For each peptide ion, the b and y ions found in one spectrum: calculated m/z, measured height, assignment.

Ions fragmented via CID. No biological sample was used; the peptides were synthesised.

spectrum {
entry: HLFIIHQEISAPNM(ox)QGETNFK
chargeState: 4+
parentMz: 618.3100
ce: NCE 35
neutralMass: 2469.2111
Peak m/z | relative abundance | Annotation
----- | ----- | -----
199.613 | 1 | b3++
204.616 | 1 | y3++
251.150 | 2 | b2+
254.487 | 1 | b6+++
255.140 | 1 | y4++
256.155 | 1 | b4++
294.181 | 3 | y2+
297.173 | 1 | b7+++
312.697 | 1 | b5++
340.187 | 1 | b8+++
348.172 | 1 | y6++
377.882 | 1 | b9+++
398.219 | 2 | b3+
408.224 | 6 | y3+
412.201 | 9 | y7++
430.572 | 2 | b11+++
445.256 | 2 | b7++
462.922 | 2 | b12+++
485.719 | 21 | y8++
500.937 | 3 | b13+++
509.272 | 14 | y4+
511.303 | 3 | b4+
542.740 | 5 | y9++
549.949 | 74 | b14+++
591.266 | 34 | y10++
592.635 | 49 | b15+++
609.835 | 100 | b10++
611.642 | 17 | b16+++
624.387 | 1 | b5+
638.314 | 6 | y5+
654.656 | 1 | b17+++
688.339 | 4 | b18+++
691.674 | 2 | y18+++
693.880 | 7 | b12++
695.336 | 44 | y6+
726.843 | 2 | y13++
740.697 | 3 | y19+++
750.902 | 38 | b13++
761.446 | 5 | b6+
778.391 | 2 | y20+++
791.364 | 4 | y14++
823.394 | 18 | y7+
824.419 | 11 | b14++
855.394 | 1 | y15++
888.448 | 4 | b15++
889.504 | 1 | b7+
916.959 | 1 | b16++
923.923 | 1 | y16++
970.430 | 2 | y8+
980.465 | 1 | y17++
1018.547 | 1 | b8+
1037.007 | 1 | y18++
1089.026 | 2 | b19++
1162.560 | 1 | b20++
1181.526 | 1 | y10+
1289.700 | 1 | b11+
}

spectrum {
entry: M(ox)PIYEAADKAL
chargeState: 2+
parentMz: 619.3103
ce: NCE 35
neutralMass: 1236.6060
Peak m/z | relative abundance | Annotation
----- | ----- | -----
203.139 | 6 | y2+
245.095 | 15 | b2+
259.153 | 1 | y5++
331.234 | 9 | y3+
358.180 | 27 | b3+
359.193 | 4 | y7++
440.724 | 1 | y8++
446.261 | 8 | y4+
497.266 | 5 | y9++
517.298 | 12 | y5+
518.244 | 34 | b9++
521.243 | 20 | b4+
553.763 | 100 | b10++
588.335 | 31 | y6+
650.285 | 12 | b5+
717.378 | 19 | y7+
721.323 | 11 | b6+
792.360 | 23 | b7+
880.441 | 44 | y8+
907.387 | 32 | b8+
993.525 | 17 | y9+
1035.482 | 20 | b9+
1090.578 | 5 | y10+
1106.519 | 4 | b10+
}

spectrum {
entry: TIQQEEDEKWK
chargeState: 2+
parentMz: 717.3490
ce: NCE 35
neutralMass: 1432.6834
Peak m/z | relative abundance | Annotation
----- | ----- | -----
215.139 | 7 | b2+
333.192 | 39 | y2+
343.198 | 14 | b3+
353.182 | 3 | y5++
417.703 | 2 | y6++
461.287 | 27 | y3+
471.256 | 9 | b4+
482.225 | 4 | y7++
546.254 | 3 | y8++
551.257 | 1 | b9++
590.330 | 56 | y4+
600.299 | 19 | b5+
610.283 | 100 | y9++
644.296 | 4 | b10++
666.825 | 25 | y10++
705.357 | 36 | y5+
729.341 | 3 | b6+
834.399 | 54 | y6+
844.368 | 19 | b7+
963.442 | 70 | y7+
973.411 | 17 | b8+
1091.500 | 66 | y8+
1101.506 | 13 | b9+
1219.559 | 49 | y9+
1287.585 | 30 | b10+
1332.643 | 1 | y10+
}

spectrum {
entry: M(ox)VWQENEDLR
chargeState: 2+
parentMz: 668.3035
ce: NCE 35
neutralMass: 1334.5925
Peak m/z | relative abundance | Annotation
----- | ----- | -----
247.111 | 18 | b2+
288.203 | 22 | y2+
388.183 | 1 | y6++
403.230 | 10 | y3+
433.190 | 30 | b3+
452.212 | 3 | y7++
532.273 | 8 | y4+
545.252 | 23 | y8++
561.249 | 13 | b4+
646.315 | 30 | y5+
690.292 | 11 | b5+
775.358 | 41 | y6+
804.334 | 3 | b6+
903.417 | 54 | y7+
933.377 | 7 | b7+
1048.404 | 19 | b8+
1089.496 | 100 | y8+
1161.488 | 6 | b9+
1188.564 | 2 | y9+
}

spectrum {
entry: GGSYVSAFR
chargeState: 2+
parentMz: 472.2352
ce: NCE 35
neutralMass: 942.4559
Peak m/z | relative abundance | Annotation
----- | ----- | -----
175.119 | 5 | y1+
202.082 | 4 | b3+
290.166 | 1 | y5++
322.187 | 18 | y2+
365.146 | 18 | b4+
371.698 | 4 | y6++
393.224 | 24 | y3+
415.214 | 19 | y7++
443.725 | 2 | y8++
464.214 | 74 | b5+
480.257 | 100 | y4+
551.246 | 14 | b6+
579.325 | 62 | y5+
622.283 | 11 | b7+
742.388 | 15 | y6+
769.352 | 6 | b8+
829.420 | 2 | y7+
}

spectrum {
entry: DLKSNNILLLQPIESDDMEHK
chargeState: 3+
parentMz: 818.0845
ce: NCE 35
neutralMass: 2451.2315
Peak m/z | relative abundance | Annotation
----- | ----- | -----
284.172 | 3 | y2+
330.145 | 5 | y5++
357.213 | 5 | b3+
393.211 | 9 | b7++
413.214 | 3 | y3+
431.174 | 6 | y7++
444.245 | 7 | b4+
449.753 | 20 | b8++
506.295 | 14 | b9++
544.255 | 9 | y4+
552.237 | 11 | y9++
558.288 | 6 | b5+
562.837 | 18 | b10++
600.764 | 84 | y10++
659.282 | 24 | y5+
672.331 | 21 | b6+
675.393 | 10 | b12++
721.335 | 15 | y12++
774.309 | 34 | y6+
796.456 | 30 | b14++
834.419 | 17 | y14++
839.972 | 13 | b15++
861.341 | 22 | y7+
890.961 | 8 | y15++
897.486 | 8 | b16++
898.499 | 24 | b8+
954.999 | 8 | b17++
990.383 | 25 | y8+
1005.004 | 11 | y17++
1011.583 | 45 | b9+
1020.520 | 7 | b18++
1048.520 | 20 | y18++
1085.041 | 4 | b19++
1103.467 | 12 | y9+
1112.568 | 13 | y19++
1124.667 | 24 | b10+
1153.570 | 6 | b20++
1200.520 | 100 | y10+
1252.726 | 32 | b11+
1328.579 | 8 | y11+
1349.779 | 1 | b12+
1441.663 | 7 | y12+
1462.863 | 2 | b13+
}

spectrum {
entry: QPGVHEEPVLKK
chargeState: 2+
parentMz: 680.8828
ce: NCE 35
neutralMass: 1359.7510
Peak m/z | relative abundance | Annotation
----- | ----- | -----
226.119 | 2 | b2+
275.208 | 3 | y2+
283.140 | 1 | b3+
357.231 | 1 | y6++
382.208 | 1 | b4+
388.292 | 2 | y3+
389.180 | 2 | b7++
487.241 | 1 | b9++
487.360 | 1 | y4+
490.282 | 5 | y8++
519.267 | 2 | b5+
539.816 | 1 | y9++
568.327 | 24 | y10++
584.413 | 12 | y5+
607.830 | 12 | b11++
616.854 | 13 | y11++
648.310 | 100 | b6+
713.456 | 6 | y6+
777.353 | 2 | b7+
842.498 | 5 | y7+
874.405 | 1 | b8+
973.474 | 2 | b9+
979.557 | 6 | y8+
1078.625 | 1 | y9+
1086.558 | 2 | b10+
1135.647 | 4 | y10+
1214.653 | 4 | b11+
1232.700 | 2 | y11+
}

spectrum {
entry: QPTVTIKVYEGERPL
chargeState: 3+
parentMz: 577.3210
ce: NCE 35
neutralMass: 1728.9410
Peak m/z | relative abundance | Annotation
----- | ----- | -----
193.132 | 1 | y3++
226.119 | 1 | b2+
229.155 | 6 | y2+
286.164 | 1 | y5++
327.166 | 1 | b3+
350.685 | 2 | y6++
385.256 | 3 | y3+
426.235 | 2 | b4+
432.217 | 8 | y7++
434.269 | 1 | b8++
481.751 | 2 | y8++
514.298 | 4 | y4+
515.800 | 2 | b9++
527.282 | 2 | b5+
545.798 | 17 | y9++
571.320 | 100 | y5+
580.322 | 1 | b10++
602.340 | 16 | y10++
608.832 | 1 | b11++
640.366 | 1 | b6+
652.864 | 43 | y11++
700.362 | 14 | y6+
702.398 | 5 | y12++
751.404 | 4 | b13++
752.922 | 25 | y13++
768.461 | 2 | b7+
799.930 | 13 | b14++
801.448 | 1 | y14++
863.426 | 8 | y7+
867.530 | 1 | b8+
962.494 | 2 | y8+
1030.593 | 1 | b9+
1159.636 | 1 | b10+
1216.657 | 1 | b11+
1403.789 | 1 | y12+
}

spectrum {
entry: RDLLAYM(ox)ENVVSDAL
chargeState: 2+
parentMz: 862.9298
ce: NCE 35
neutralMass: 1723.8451
Peak m/z | relative abundance | Annotation
----- | ----- | -----
272.135 | 2 | b2+
318.166 | 1 | y3+
385.219 | 4 | b3+
405.198 | 12 | y4+
440.223 | 1 | b7++
498.303 | 22 | b4+
504.266 | 15 | y5+
561.766 | 2 | b9++
569.341 | 38 | b5+
603.335 | 4 | y6+
611.300 | 35 | b10++
660.834 | 29 | b11++
704.350 | 13 | b12++
717.378 | 6 | y7+
732.404 | 38 | b6+
761.864 | 73 | b13++
797.383 | 100 | b14++
846.420 | 8 | y8+
879.439 | 19 | b7+
993.456 | 18 | y9+
1008.482 | 13 | b8+
1122.525 | 12 | b9+
1156.519 | 23 | y10+
1221.593 | 66 | b10+
1227.556 | 15 | y11+
1320.662 | 82 | b11+
1340.640 | 3 | y12+
1407.694 | 10 | b12+
1453.724 | 1 | y13+
1522.721 | 1 | b13+
1568.751 | 1 | y14+
1593.758 | 1 | b14+
}